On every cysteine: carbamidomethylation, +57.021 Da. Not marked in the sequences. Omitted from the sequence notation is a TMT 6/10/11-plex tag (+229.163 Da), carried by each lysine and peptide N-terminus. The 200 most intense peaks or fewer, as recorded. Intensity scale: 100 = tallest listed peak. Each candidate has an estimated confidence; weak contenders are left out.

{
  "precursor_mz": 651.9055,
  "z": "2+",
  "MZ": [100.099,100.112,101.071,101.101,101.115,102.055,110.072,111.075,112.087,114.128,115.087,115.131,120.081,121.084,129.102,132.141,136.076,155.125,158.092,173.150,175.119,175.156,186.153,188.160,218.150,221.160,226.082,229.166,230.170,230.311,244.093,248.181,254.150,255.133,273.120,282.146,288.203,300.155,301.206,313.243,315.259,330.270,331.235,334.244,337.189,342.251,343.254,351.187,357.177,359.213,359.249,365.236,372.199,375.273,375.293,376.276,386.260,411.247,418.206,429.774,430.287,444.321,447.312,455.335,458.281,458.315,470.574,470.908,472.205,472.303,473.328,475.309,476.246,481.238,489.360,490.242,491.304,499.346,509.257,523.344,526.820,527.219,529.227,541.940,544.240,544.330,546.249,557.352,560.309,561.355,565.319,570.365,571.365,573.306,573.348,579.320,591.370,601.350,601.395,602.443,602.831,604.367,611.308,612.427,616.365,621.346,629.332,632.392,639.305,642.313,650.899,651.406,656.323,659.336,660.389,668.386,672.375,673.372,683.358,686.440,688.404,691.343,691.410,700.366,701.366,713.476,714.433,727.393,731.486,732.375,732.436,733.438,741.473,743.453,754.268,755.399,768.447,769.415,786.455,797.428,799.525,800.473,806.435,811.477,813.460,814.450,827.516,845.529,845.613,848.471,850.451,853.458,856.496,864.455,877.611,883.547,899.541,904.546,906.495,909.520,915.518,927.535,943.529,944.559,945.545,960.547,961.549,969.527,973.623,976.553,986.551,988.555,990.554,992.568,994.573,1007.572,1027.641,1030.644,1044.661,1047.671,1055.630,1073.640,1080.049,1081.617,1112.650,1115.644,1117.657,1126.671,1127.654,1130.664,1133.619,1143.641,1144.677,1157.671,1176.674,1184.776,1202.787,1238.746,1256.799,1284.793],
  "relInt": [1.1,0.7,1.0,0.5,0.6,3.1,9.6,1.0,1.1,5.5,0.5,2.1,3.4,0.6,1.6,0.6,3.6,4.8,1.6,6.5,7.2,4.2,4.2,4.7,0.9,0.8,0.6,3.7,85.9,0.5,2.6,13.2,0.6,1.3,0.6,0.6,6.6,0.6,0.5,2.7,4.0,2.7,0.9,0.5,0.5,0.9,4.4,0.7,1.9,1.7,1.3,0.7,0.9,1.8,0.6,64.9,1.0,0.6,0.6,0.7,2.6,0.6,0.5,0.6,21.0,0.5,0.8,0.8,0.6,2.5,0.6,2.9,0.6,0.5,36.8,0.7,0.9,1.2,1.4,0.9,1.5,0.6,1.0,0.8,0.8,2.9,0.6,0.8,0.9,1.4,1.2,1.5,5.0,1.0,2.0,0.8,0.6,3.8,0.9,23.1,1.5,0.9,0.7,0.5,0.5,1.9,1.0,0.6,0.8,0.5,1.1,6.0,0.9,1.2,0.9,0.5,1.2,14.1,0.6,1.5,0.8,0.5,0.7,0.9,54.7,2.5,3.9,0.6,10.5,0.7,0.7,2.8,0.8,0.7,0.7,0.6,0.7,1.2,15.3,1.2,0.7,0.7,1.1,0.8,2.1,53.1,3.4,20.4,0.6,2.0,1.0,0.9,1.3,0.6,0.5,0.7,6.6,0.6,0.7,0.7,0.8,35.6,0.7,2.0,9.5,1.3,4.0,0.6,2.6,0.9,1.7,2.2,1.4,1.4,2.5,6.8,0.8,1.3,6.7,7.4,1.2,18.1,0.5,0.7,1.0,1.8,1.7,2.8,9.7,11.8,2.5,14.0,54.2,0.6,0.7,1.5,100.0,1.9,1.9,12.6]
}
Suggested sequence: IDINEIK
Confidence: 85%
Matched intensity: 38% | Cleavages seen: 5 of 6
Annotated peaks: 230.17 whole tag, 376.28 y1, 814.45 b5, 489.36 y2, 927.54 b6, 458.28 b2, 845.53 y5, 786.46 a5, 899.54 a6, 571.37 b3, 343.25 b1, 315.26 a1, 714.43 y4-H2O, 827.52 y5-H2O, 102.06 immonium E, 430.29 a2, 357.18 internal INE, 359.25 y1-NH3, 960.55 y6, 797.43 b5-NH3, 943.53 y6-NH3, 909.52 b6-H2O, 472.21 internal DINE, 668.39 b4-NH3

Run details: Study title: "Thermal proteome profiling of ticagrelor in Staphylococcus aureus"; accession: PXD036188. Organism of origin: Staphylococcus aureus. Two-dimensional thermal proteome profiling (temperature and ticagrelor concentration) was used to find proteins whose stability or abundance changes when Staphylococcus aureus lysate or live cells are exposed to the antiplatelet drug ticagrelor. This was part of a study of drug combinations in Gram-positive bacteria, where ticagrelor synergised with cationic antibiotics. Digestion was done with trypsin. Instrument | Q Exactive.